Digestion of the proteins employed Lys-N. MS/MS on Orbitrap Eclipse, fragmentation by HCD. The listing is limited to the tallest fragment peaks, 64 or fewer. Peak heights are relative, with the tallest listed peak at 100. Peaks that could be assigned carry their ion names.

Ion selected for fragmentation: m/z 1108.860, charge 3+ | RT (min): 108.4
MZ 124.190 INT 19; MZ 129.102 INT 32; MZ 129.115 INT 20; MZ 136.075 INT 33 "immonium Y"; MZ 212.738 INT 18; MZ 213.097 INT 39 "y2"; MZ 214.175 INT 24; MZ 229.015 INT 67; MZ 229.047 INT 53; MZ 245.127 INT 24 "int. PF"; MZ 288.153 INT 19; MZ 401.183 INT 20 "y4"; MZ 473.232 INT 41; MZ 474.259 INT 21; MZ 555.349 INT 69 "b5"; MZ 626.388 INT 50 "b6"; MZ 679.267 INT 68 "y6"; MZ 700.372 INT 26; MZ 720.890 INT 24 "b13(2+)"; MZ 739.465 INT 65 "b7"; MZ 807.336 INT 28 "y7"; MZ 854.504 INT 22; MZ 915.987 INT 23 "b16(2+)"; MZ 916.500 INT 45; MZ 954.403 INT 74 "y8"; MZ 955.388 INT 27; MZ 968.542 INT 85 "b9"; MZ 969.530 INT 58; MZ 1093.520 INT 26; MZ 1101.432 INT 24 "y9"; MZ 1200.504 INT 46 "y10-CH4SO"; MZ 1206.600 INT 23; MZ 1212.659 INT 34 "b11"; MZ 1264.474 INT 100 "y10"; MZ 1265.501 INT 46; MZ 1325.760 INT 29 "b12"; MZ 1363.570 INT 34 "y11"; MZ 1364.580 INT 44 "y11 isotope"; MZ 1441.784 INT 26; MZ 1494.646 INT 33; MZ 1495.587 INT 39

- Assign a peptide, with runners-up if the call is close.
  1) KVDIVAINDPFIDLNYMVYM[+15.9949]FQYDSTHG - firm, 99%